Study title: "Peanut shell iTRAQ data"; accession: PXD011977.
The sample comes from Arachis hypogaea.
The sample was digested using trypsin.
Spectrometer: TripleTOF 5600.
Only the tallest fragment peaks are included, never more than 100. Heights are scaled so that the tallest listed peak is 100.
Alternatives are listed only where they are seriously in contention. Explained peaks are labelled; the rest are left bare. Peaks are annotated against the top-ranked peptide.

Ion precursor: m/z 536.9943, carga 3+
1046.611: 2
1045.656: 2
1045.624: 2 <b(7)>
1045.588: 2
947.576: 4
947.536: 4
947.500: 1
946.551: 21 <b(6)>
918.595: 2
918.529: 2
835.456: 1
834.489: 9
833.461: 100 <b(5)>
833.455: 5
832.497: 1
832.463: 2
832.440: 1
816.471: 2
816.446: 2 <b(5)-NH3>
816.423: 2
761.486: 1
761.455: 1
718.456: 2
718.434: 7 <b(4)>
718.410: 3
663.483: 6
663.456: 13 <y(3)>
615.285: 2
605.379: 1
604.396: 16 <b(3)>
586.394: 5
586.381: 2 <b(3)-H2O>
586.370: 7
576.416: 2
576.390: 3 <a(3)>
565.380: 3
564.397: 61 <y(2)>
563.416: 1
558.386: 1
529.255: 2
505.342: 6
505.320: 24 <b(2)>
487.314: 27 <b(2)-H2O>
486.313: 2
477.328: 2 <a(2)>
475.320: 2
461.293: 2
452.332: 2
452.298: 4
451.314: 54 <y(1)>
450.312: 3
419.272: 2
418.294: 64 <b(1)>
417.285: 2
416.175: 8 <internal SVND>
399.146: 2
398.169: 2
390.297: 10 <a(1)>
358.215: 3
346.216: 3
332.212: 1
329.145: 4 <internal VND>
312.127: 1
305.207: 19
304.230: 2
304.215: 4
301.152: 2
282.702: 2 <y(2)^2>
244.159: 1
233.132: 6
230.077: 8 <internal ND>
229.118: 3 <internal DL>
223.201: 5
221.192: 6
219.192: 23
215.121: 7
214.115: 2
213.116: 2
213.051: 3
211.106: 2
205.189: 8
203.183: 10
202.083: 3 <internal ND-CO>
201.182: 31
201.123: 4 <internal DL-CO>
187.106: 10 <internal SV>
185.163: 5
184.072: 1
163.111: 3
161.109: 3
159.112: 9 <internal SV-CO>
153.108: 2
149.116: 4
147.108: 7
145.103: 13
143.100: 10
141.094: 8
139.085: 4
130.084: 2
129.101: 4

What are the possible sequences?
[+304.2054]-ISVNDLVIK[+304.2054] (almost certain)